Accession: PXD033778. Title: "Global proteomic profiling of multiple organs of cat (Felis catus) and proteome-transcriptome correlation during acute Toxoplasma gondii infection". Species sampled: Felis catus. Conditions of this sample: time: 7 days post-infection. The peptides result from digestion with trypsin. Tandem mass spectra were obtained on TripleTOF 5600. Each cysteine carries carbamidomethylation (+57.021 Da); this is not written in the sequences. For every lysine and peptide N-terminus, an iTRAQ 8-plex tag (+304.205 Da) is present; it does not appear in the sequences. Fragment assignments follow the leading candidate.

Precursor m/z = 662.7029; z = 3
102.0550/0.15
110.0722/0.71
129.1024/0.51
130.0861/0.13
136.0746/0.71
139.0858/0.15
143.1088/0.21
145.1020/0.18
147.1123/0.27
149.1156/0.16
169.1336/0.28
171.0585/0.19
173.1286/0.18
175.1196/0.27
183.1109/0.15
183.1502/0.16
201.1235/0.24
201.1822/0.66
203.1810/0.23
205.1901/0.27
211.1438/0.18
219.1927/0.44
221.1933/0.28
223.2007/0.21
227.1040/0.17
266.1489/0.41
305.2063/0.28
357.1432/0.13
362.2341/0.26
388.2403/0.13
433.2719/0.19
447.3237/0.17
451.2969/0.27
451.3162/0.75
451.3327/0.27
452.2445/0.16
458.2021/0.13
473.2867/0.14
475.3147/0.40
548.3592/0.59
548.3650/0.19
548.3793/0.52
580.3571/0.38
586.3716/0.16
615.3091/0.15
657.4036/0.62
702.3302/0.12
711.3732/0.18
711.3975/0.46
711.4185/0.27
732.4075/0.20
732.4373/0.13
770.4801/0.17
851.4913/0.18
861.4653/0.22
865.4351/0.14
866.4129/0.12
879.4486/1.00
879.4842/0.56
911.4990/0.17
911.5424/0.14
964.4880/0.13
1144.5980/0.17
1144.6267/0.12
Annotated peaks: y1 at 451.32; y3 at 711.40; b2 at 475.31; y2 at 580.36; b1 at 362.23; b6-H2O at 861.47; b5-H2O at 732.41; a3 at 548.37; a2 at 447.32; Imm-E at 102.06
Possible peptides:
- GLTSSEPVSIMEK 99%
Mods: only the fixed ones
Formula: C72[13C]14H148N20[15N]2O28S
Mass error: -4.8 ppm
From protein: Collagen type XII alpha 1 chain (COL12A1, A0ABI7XGY5)
Organism: Felis catus
Residues whose order the peaks leave open: T3-I10